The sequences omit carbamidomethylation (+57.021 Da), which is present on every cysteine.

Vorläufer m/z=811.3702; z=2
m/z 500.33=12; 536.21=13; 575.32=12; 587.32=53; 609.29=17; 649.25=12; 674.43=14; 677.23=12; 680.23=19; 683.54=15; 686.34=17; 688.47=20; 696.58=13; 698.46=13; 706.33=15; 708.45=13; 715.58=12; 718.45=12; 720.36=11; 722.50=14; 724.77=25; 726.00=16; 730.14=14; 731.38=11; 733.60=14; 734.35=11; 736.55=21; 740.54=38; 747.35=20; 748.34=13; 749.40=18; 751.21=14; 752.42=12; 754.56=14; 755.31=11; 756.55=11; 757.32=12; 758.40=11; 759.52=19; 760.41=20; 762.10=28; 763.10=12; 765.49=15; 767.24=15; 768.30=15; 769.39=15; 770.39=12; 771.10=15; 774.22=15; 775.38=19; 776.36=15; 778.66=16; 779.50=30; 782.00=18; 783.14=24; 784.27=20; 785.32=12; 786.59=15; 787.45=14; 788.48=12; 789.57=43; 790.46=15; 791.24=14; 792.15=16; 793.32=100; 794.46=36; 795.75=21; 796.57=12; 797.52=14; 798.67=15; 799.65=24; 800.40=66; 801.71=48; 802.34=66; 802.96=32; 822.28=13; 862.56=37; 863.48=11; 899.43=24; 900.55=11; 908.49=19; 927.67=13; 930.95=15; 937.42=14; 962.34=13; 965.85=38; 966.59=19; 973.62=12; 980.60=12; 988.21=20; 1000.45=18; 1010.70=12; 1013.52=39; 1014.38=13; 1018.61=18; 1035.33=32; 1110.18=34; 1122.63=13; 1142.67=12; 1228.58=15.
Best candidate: MDFSQNVNVSSLSGH (almost certain, 99%)
PTMs: none
Precursor mass error: +3.5 ppm
Intensity explained: 20%
Bonds covered: 7 of 14
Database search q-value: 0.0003
Measured neutral mass: 1620.726 Da
Peptide ends: one end was not made by the enzyme
Residues the ladder does not order: M1-F3, S4-Q5, S11-H15
Peak annotations: y8 (800.40); prec-H2O++ (802.34); y6 (587.32); y10 (1013.52); b9 (1035.33); y9 (899.43); y7 (686.34); b5 (609.29); b6-NH3 (706.33); y12 (1228.58); y10 iso1 (1014.38); b7 (822.28); y5 (500.33); y9 iso1 (900.55)

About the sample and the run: Sample details: run type: standard; material: synthetic tryptic peptide pool. How were the spectra acquired? On Orbitrap Fusion ETD, using CID. Fragments were measured at unit resolution, so match them within 0.5 m/z. The peptides are synthetic standards.